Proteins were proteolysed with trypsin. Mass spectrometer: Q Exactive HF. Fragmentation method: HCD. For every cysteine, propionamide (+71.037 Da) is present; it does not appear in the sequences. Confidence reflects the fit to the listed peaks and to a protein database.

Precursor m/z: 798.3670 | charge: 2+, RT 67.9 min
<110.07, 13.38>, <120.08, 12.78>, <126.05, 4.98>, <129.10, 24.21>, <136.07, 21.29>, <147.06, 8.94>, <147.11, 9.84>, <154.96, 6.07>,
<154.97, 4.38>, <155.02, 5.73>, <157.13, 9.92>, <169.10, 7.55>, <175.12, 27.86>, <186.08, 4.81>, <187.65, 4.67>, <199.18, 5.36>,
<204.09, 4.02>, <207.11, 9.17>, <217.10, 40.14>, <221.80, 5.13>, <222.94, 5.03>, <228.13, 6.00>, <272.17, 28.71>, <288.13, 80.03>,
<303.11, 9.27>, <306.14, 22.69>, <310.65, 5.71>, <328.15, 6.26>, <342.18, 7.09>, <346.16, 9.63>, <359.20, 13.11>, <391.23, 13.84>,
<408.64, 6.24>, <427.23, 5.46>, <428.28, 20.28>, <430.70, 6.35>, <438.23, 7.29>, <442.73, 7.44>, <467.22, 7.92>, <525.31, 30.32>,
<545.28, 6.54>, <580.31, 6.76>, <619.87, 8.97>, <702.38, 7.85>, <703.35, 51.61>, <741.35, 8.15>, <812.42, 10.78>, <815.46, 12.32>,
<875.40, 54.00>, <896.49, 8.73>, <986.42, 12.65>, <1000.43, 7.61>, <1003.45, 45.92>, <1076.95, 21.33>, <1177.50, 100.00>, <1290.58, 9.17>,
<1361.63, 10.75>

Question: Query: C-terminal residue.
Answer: Arginine (R)

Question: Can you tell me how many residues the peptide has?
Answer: Its length is 14 residues.

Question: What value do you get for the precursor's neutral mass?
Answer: 1594.719 Da, i.e. (m/z − 1.00728) × 2.

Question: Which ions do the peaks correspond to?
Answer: 120.08 imm(F) | 175.12 y1 | 207.11 a2 | 217.10 b2-H2O | 272.17 y2 | 288.13 b3-H2O | 303.11 int(CQ) | 306.14 b3 | 342.18 y3-NH3 | 359.20 y3 | 545.28 y4 | 703.35 y6 | 875.40 y8 | 986.42 y9-NH3 | 1003.45 y9 | 1177.50 y10 | 1290.58 y11 | 1361.63 y12

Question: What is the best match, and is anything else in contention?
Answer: FSAICQGDGTWSPR
Match confidence: 99%

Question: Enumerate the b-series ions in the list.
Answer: b3.

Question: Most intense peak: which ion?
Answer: At m/z 1177.50 the ion is y10, which denotes the last 10 residues (CQGDGTWSPR), charge 1+.

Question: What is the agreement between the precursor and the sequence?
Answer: The error is -0.2 ppm relative to the theoretical m/z of 798.3672.